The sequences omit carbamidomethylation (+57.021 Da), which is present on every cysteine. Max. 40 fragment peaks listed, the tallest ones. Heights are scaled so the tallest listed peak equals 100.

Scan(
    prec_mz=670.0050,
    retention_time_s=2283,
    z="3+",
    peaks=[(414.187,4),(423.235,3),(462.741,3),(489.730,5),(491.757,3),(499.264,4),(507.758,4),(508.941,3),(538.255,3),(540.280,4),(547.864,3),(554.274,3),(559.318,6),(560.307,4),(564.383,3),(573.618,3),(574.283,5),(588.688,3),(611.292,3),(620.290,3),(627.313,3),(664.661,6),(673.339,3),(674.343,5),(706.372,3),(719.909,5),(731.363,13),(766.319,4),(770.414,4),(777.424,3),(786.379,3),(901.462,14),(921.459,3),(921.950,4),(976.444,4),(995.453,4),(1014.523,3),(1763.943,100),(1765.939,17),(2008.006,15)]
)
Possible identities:
1) EDPNDGRPLIGLGDVEGVR, fairly confident
Elemental formula: C84H138N26O31
Backbone bonds with an ion: 5 of 18
Source protein: DNA helicase RecQ (CCNA_03578, A0A0H3CDG4)
Organism: Caulobacter vibrioides
Stretches of unproven order: E1-D2, P3-I10, G11-L12, V15-R19
Assignments:
mz,ion
559.32,y5
674.34,y6 +D
731.36,y7 +G
901.46,y9 +GL
1763.94,y17
554.27,b10 2+
499.26,y10-NH3 2+
976.44,b9-H2O
2008.01,prec

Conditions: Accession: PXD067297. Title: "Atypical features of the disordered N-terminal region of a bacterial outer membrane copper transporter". The sample was sourced from Caulobacter vibrioides NA1000. The sample: strain: NA1000; medium: PYE. Peptides were generated by digestion with trypsin. Instrument = timsTOF Pro.